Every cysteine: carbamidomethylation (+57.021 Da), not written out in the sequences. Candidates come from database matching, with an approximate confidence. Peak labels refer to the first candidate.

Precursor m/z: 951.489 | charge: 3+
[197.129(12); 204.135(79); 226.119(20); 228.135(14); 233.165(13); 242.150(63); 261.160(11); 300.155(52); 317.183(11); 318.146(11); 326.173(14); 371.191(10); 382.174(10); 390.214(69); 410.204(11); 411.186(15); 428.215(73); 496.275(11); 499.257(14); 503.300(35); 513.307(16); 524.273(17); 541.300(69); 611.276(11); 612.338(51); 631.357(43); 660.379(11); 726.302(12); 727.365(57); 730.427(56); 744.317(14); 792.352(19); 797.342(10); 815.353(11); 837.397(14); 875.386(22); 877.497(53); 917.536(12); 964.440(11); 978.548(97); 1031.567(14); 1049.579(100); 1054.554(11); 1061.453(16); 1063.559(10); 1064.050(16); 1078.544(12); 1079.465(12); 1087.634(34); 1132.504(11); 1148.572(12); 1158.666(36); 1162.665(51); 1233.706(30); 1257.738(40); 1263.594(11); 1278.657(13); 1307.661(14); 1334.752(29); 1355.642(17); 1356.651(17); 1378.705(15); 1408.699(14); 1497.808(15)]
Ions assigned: {"y2": 204.14, "y3": 390.21, "y4": 503.30, "y5": 631.36, "y6": 730.43, "y7": 877.50, "y8": 978.55, "y9": 1049.58, "y10": 1162.67, "y11": 1233.71, "y12": 1334.75, "y13": 1497.81, "y20++": 1063.56, "b3": 300.16, "b4": 428.22, "b5": 541.30, "b6": 612.34, "b7": 727.37, "b14": 1355.64, "y9-H2O": 1031.57, "y20-H2O++": 1054.55, "b4-H2O": 410.20, "b4-NH3": 411.19, "b5-NH3": 524.27, "a5": 513.31, "int(PQ)": 226.12, "int(VQ)": 228.14, "int(IQ)": 242.15, "int(EIQ)": 371.19, "y20++ isotope": 1064.05, "b14 isotope": 1356.65}
Suggested sequence: GEIQIADPQSSGTAYTALATFVQLWGK, probability 0.99
Formula: C129H198N32O41
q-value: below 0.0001
Protein: Extracellular solute-binding protein (GPY51_08730, A0A6L9JQH3)
Precursor neutral mass: 2851.445 Da
Residues the ladder does not order: G1-I3, P8-A14, G26-K27
Probable co-eluting peptide: TTTGDGIVAGLQILSAMVR/2 at m/z 952.02, with y8 917.54, y10 1087.63, y11 1158.67, y12 1257.74

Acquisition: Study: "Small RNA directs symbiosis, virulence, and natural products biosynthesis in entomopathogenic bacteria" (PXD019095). Organism: Photorhabdus laumondii. Proteolytic enzyme: trypsin. For these measurements the instrument was Q Exactive.